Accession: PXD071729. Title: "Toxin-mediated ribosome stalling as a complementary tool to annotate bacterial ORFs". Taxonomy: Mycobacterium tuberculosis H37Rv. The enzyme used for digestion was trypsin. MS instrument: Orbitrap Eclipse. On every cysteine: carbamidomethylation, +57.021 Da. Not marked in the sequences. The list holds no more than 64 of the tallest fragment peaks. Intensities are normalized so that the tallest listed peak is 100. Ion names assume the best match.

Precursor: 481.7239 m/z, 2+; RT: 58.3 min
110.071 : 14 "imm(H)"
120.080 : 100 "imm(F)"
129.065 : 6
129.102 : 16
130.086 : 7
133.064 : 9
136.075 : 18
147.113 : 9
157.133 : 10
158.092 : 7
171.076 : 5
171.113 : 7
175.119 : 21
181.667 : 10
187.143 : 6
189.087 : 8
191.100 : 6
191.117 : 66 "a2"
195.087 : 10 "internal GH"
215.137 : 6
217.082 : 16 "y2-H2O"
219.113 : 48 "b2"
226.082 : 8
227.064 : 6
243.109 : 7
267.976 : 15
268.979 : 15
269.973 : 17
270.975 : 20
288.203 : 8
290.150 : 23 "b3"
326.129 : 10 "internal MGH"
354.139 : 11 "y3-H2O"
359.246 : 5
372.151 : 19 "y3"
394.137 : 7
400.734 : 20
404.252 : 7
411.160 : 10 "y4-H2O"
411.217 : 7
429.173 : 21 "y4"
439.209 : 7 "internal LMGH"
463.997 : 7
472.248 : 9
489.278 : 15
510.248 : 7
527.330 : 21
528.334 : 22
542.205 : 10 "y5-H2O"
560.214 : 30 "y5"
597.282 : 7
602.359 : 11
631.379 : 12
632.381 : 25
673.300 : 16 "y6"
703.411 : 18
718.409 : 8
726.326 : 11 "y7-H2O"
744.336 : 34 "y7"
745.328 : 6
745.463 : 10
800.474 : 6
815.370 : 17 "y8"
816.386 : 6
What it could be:
#1 FAALMGHSE (confidence 0.99)
Formula: C42H63N11O13S
Intensity explained: 50%
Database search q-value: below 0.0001
Observed mass: 961.433 Da
Residues whose order the peaks leave open: H7-E9